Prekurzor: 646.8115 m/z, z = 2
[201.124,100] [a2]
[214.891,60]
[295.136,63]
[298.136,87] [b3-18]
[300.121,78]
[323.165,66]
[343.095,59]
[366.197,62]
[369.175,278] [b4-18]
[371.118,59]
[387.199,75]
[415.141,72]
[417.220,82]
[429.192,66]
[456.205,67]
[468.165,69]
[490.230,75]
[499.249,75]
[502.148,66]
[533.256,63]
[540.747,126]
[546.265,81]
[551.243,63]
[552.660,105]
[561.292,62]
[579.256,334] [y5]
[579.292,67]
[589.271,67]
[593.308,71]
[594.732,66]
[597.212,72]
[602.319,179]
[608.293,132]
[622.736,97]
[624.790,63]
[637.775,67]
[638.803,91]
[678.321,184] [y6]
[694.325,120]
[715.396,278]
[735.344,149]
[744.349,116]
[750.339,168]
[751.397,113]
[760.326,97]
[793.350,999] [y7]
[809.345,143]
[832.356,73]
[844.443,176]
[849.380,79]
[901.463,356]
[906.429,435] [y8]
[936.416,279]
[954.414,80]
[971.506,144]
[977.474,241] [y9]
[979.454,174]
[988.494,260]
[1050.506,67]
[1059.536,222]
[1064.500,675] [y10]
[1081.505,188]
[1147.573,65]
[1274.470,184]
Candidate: EVSALDVTEDSK [secure]
Modified residues: none; Molecular formula: C53H89N13O24; Calculated monoisotopic mass: 1291.6143 Da; Intensity explained: 35%; Bond coverage: 6 of 11; Observed mass: 1291.608 Da
Probable co-eluting peptide: FSASGELGNGNIK (2+), giving 602.319 y6 | 844.443 y8 | 901.463 y9 | 988.494 y10 | 1059.536 y11

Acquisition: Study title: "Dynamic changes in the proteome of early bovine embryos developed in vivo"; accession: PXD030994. Origin (species): Bos taurus. Experimental condition: strain: Holstein (donor dams); material: pooled embryos; setting: developed in vivo; time: blastocyst. Protease for the digest: trypsin. The instrument was timsTOF Pro.